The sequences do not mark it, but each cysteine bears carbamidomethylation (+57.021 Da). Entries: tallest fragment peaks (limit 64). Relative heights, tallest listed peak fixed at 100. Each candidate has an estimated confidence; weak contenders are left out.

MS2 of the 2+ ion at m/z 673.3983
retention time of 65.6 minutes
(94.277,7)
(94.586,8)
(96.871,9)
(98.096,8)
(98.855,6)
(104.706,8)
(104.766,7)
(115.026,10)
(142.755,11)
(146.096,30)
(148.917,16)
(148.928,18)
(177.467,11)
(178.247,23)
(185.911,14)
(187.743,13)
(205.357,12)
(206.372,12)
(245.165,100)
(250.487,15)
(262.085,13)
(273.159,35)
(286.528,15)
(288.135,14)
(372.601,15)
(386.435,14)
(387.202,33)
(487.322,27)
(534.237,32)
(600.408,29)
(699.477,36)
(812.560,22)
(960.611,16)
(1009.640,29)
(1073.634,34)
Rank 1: [Delta:H(2)C(2)]-VFNM[Oxidation]IVLGGLLK
Estimated confidence: 85%
Alternative assignments: none
Modified residues: an acetaldehyde adduct on the N-terminus and oxidation on M4; Theoretical neutral mass: 1344.7839 Da; Precursor error: -1.4 ppm; Share of listed intensity explained: 57%; Bonds covered: 6 of 11; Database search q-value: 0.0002; Observed mass: 1344.782 Da; Residues the ladder does not order: V1-F2, G8-K12
Identified fragments: 487.322 -> y5, 600.408 -> y6, 699.477 -> y7, 812.560 -> y8, 1073.634 -> y10, 273.159 -> b2, 387.202 -> b3, 534.237 -> b4, 1009.640 -> y10-CH4SO, 98.096 -> a1, 245.165 -> a2, 262.085 -> internal NM[Oxidation]

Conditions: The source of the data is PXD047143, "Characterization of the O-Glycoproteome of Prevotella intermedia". The sample comes from Prevotella intermedia ATCC 25611 = DSM 20706. Sample details: strain: ATCC 25611. Cleavage enzyme: trypsin. The measurements were made on Orbitrap Fusion Lumos.